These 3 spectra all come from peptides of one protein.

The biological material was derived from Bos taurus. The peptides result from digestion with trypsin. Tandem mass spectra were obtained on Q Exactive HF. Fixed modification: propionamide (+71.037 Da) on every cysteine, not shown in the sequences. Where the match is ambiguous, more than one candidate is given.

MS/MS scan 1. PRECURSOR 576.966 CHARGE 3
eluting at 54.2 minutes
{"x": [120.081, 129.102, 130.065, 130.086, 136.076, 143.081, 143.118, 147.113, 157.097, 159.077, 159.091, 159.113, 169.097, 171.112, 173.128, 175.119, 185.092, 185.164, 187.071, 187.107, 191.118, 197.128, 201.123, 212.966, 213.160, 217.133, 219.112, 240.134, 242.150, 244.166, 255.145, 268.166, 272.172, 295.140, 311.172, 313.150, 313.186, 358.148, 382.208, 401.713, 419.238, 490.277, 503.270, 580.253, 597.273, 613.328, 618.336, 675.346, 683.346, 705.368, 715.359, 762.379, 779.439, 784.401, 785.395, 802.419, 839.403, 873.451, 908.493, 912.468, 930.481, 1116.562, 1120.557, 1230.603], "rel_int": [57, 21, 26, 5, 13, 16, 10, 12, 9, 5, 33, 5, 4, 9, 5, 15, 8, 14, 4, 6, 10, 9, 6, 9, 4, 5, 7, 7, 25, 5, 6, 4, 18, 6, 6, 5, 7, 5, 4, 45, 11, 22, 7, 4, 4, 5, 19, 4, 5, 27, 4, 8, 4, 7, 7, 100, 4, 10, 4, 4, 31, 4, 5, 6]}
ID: AAVASVNWGAPSQAFPR
Match probability: 0.99
Interpreted peaks: {"imm F": 120.081, "b(2)": 143.081, "internal AV-CO": 143.118, "internal PS-CO": 157.097, "internal AS": 159.077, "imm W": 159.091, "internal SV-CO": 159.113, "internal AP": 169.097, "internal AV": 171.112, "y(1)": 175.119, "internal PS": 185.092, "internal SV": 187.107, "internal AF-CO": 191.118, "internal AF": 219.112, "b(3)": 242.150, "y(2)-NH3": 255.145, "y(2)": 272.172, "internal PSQ-H2O": 295.140, "internal PSQ": 313.150, "b(4)": 313.186, "internal NWG": 358.148, "b(5)-H2O": 382.208, "y(7)^2": 401.713, "y(3)": 419.238, "y(4)": 490.277, "b(7)": 613.328, "y(5)": 618.336, "y(6)": 705.368, "y(7)-H2O": 784.401, "y(7)-NH3": 785.395, "y(7)": 802.419, "b(9)-NH3": 839.403, "y(8)": 873.451, "y(9)-H2O": 912.468, "y(9)": 930.481, "y(10)": 1116.562, "y(11)": 1230.603}

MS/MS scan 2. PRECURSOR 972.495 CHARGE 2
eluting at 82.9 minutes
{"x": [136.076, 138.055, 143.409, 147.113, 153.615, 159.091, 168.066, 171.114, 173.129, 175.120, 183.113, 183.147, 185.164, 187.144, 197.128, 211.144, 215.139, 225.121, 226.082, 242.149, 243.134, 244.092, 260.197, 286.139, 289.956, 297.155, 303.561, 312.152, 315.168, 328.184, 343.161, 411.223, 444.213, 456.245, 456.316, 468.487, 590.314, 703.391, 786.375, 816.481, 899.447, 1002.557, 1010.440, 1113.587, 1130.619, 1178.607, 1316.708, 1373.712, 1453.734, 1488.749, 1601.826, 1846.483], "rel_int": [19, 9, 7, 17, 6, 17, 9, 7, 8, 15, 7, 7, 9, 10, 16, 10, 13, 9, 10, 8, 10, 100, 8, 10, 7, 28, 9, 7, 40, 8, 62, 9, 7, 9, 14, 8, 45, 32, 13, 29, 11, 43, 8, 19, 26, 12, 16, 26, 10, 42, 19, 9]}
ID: GDAVIDGWQWLINDTLK
Match probability: 0.99
Interpreted peaks: {"y(1)": 147.113, "imm W": 159.091, "internal AV": 171.114, "internal TL-CO": 187.144, "internal TL-H2O": 197.128, "internal TL": 215.139, "b(3)-H2O": 226.082, "b(3)": 244.092, "y(2)": 260.197, "internal DAV": 286.139, "a(4)": 315.168, "internal VID": 328.184, "b(4)": 343.161, "b(5)": 456.245, "y(5)": 590.314, "y(6)": 703.391, "y(7)": 816.481, "y(8)": 1002.557, "y(9)-NH3": 1113.587, "y(9)": 1130.619, "y(10)": 1316.708, "y(11)": 1373.712, "y(12)": 1488.749, "y(13)": 1601.826}

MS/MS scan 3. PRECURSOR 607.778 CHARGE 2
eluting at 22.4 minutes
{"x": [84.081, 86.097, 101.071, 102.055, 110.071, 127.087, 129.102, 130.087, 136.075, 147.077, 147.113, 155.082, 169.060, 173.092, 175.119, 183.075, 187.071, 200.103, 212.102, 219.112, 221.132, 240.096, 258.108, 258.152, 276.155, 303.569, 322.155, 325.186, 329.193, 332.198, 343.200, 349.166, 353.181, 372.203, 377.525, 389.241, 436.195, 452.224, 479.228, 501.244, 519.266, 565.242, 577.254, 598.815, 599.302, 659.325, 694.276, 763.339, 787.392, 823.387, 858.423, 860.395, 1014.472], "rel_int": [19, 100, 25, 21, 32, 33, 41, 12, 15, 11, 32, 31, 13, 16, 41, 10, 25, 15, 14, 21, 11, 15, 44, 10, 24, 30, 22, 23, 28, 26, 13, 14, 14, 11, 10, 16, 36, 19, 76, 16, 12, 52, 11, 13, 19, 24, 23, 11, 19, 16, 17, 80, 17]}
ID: AEGPPDEAVCR
Match probability: 0.99
Interpreted peaks: {"imm E": 102.055, "a(2)": 173.092, "y(1)": 175.119, "b(2)-H2O": 183.075, "b(3)-H2O": 240.096, "b(3)": 258.108, "y(2)": 349.166, "y(8)^2": 479.228, "y(4)": 519.266, "y(6)": 763.339, "y(7)": 860.395, "y(9)": 1014.472}

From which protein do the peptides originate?
Tubulin-specific chaperone D (TBCD, Q28205).

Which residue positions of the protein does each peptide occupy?
GDAVIDGWQWLINDTLK (703-719), AEGPPDEAVCR (840-850), AAVASVNWGAPSQAFPR (960-976).

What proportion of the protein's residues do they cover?
45 of its 1199 residues (4%).